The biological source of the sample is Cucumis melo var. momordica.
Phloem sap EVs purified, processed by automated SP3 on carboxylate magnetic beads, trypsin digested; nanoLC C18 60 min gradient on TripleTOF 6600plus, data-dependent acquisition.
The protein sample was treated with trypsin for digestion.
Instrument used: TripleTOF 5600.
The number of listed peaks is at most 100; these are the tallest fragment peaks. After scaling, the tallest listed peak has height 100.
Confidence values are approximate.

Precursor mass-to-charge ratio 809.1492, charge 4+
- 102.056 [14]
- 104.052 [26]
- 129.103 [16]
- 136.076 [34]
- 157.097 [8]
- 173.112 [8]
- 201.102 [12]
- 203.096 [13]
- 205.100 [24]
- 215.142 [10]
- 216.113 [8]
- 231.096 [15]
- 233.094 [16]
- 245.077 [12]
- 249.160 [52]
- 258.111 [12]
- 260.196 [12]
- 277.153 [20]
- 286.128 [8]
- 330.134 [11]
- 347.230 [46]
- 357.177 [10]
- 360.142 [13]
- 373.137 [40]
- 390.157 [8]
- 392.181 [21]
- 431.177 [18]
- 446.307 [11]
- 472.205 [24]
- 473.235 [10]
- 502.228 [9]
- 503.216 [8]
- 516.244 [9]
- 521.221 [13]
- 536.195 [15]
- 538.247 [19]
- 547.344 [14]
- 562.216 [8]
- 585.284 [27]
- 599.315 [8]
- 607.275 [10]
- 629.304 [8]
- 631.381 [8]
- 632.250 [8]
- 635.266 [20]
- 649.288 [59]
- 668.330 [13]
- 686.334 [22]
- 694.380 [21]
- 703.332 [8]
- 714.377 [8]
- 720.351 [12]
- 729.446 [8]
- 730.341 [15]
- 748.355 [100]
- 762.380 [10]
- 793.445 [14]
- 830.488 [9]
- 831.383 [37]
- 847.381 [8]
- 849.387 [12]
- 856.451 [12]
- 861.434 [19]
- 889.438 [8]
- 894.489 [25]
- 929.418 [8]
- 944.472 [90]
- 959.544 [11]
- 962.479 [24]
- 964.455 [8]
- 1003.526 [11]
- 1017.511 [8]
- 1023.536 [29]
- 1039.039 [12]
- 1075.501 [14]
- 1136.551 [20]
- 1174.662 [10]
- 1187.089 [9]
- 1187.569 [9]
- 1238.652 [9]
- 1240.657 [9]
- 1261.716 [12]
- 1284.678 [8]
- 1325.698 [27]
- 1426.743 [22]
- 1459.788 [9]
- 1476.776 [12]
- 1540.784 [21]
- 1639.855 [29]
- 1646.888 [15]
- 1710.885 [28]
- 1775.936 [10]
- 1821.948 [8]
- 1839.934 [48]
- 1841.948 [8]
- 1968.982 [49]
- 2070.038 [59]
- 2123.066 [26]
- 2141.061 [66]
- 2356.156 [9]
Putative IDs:
1. IYDEQVLTMATEEAVNTSSKETVM[Oxidation]TVSLK, almost certain
Molecular formula: C137H229N33O52S2
Calculated mass: 3232.5731 Da
Precursor error: -1.7 ppm
Intensity explained: 74%
Bond coverage: 24 of 28
Organism: Cucumis melo
Residues whose order the peaks leave open: I1-Y2, S19-K20, T25-V26, L28-K29
Assignments: 748.355 [b6], 944.472 [b8-H2O], 2141.061 [y20], 2070.038 [y19], 649.288 [b5], 249.160 [a2], 1968.982 [y18], 1839.934 [y17], 347.230 [y3], 373.137 [DEQ internal], 136.076 [immonium Y], 1023.536 [y9], 1639.855 [y15], 1710.885 [y16], 1325.698 [y12], 104.052 [immonium M], 2123.066 [y20-H2O], 894.489 [y8], 962.479 [b8], 472.205 [DEQV internal], 205.100 [TM-CO internal], 1426.743 [y13], 392.181 [b3], 694.380 [y6], 1540.784 [y14], 1136.551 [y21²⁺], 277.153 [b2], 861.434 [b7], 431.177 [ATEE internal], 129.103 [y1-H2O], 233.094 [TM internal], 231.096 [TE internal], 730.341 [b6-H2O], 1646.888 [y16-CH4SO], 536.195 [YDEQ internal], 102.056 [immonium E], 1075.501 [b9-H2O], 793.445 [y7], 547.344 [y5], 521.221 [b4], 360.142 [TEE internal], 245.077 [DE internal], 260.196 [y2], 720.351 [a6], 959.544 [y9-CH4SO], 762.380 [y14-NH3²⁺], 215.142 [y4-NH3²⁺], 357.177 [EQV internal], 1775.936 [y17-CH4SO], 1174.662 [y11-CH4SO], 1238.652 [y11], 1187.089 [y22²⁺], 2356.156 [y22-NH3], 1821.948 [y17-H2O], 503.216 [b4-H2O], 729.446 [y7-CH4SO], 632.250 [b5-NH3]